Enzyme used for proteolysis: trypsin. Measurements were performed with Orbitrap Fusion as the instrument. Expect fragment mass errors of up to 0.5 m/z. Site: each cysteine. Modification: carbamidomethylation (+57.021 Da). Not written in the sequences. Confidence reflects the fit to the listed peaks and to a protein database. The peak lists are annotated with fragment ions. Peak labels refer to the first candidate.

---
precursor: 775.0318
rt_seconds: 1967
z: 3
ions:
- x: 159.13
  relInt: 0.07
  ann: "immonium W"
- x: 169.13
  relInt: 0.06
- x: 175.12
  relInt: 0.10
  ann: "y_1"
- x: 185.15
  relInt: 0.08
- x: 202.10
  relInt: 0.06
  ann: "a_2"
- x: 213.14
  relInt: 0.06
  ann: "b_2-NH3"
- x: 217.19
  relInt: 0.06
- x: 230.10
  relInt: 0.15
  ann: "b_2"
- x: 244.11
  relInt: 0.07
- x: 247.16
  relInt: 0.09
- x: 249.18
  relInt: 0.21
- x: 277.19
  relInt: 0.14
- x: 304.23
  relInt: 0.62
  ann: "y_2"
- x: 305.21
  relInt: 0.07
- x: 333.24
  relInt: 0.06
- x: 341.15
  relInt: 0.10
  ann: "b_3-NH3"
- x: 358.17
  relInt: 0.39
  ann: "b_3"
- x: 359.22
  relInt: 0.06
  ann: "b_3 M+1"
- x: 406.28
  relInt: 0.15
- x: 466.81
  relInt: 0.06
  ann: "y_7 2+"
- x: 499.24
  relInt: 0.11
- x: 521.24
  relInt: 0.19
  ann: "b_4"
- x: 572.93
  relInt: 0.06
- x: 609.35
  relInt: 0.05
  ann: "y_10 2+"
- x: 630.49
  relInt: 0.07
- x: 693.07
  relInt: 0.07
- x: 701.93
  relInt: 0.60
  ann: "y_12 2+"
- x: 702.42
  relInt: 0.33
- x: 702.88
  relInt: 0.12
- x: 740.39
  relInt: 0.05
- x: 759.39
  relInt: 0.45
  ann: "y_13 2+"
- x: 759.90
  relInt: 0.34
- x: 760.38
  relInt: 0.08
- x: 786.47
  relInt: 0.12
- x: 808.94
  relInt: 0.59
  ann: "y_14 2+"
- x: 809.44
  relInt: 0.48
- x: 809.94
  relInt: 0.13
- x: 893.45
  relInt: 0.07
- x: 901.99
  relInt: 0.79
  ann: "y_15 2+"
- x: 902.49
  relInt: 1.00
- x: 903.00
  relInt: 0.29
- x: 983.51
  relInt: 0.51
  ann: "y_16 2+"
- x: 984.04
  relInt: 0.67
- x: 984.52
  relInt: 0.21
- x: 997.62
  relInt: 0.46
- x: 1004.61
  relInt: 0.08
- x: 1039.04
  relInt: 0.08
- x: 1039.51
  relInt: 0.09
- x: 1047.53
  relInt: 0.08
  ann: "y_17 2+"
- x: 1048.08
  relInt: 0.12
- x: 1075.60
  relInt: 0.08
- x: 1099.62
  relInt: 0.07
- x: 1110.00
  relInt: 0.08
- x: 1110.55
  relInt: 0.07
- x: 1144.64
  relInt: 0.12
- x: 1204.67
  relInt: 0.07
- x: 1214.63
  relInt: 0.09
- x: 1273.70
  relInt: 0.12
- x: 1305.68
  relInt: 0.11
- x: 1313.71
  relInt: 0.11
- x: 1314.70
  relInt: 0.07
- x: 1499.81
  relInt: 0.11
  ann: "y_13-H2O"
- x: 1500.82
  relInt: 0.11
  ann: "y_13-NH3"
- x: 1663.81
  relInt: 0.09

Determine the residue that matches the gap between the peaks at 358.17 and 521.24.
With a residue mass of 163.06, tyrosine (Y) matches the gap of 163.07.

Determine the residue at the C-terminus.
Arginine, R.

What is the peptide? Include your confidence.
NDQYWVDGQGVEPIRFDER 99%

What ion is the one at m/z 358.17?
m/z 358.17, ion b_3, the first 3 residues (NDQ), charge 1+.